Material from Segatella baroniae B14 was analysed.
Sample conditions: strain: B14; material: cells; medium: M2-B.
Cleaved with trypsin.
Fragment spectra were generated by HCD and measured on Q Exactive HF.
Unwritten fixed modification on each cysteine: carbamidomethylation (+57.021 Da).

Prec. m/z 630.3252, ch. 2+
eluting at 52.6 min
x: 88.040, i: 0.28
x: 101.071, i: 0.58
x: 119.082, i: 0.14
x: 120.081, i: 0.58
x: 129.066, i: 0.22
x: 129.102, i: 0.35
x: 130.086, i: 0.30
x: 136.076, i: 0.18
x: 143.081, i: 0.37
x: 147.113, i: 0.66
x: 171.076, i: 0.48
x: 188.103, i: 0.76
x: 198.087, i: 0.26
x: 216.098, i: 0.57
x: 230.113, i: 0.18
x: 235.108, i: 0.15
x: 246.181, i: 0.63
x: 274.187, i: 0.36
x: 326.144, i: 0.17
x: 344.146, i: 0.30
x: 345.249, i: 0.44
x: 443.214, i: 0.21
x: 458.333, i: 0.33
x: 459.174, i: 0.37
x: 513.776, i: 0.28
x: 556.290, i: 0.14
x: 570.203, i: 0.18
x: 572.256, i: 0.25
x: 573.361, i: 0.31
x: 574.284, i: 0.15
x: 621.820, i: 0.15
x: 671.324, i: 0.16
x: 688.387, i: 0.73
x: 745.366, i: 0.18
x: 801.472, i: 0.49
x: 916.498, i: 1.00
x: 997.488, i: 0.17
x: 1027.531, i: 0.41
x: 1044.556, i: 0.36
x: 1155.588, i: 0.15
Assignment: NTQDIDDIVVK [firm]
Precursor error: -3.7 ppm; Explained intensity: 71%; Bonds covered: 9 of 10; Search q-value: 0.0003; Residues whose order the peaks leave open: N1-T2
Fragment matches: [(88.04, "imm D"), (101.07, "imm Q"), (129.10, "y1-H2O"), (130.09, "y1-NH3"), (147.11, "y1"), (188.10, "a2"), (198.09, "b2-H2O"), (216.10, "b2"), (230.11, "internal TQ"), (246.18, "y2"), (326.14, "b3-H2O"), (344.15, "internal DID"), (345.25, "y3"), (443.21, "internal DDIV"), (458.33, "y4"), (459.17, "internal DIDD"), (513.78, "y9-H2O^2+"), (573.36, "y5"), (688.39, "y6"), (801.47, "y7"), (916.50, "y8"), (1027.53, "y9-NH3"), (1044.56, "y9")]